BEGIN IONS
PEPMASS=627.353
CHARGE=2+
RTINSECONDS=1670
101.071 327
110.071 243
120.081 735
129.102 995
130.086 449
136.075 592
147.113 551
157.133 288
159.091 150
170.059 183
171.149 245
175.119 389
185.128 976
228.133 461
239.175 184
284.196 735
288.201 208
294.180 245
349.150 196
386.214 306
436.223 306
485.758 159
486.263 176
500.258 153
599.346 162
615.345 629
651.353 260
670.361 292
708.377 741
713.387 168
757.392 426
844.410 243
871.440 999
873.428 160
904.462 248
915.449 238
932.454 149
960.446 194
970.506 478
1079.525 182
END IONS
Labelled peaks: {"175.119": "y_1 +R", "288.201": "y_2 +I", "651.353": "y_5 +PHE", "708.377": "y_6 +G", "871.440": "y_7 +Y", "436.223": "y_7^2+", "970.506": "y_8 +V", "485.758": "y_8^2+", "185.128": "b_2 +LA", "284.196": "b_3 +V", "157.133": "a_2", "110.071": "immonium H", "136.075": "immonium Y", "486.263": "y_8^2+ isotope"}
Rank 1: LAVVYGPHEIR
Estimated probability: 99%
Elemental formula: C58H92N16O15
Calculated monoisotopic mass: 1252.6928 Da
Bonds covered: 7 of 10
Observed mass: 1252.691 Da

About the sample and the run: The sample originates from Homo sapiens. Conditions of this sample: run type: fraction series; strain: HCCLM3; material: cells; health: hepatocellular carcinoma; method: Q Exactive, data-dependent LC-MS/MS. Note that fragmentation was by HCD.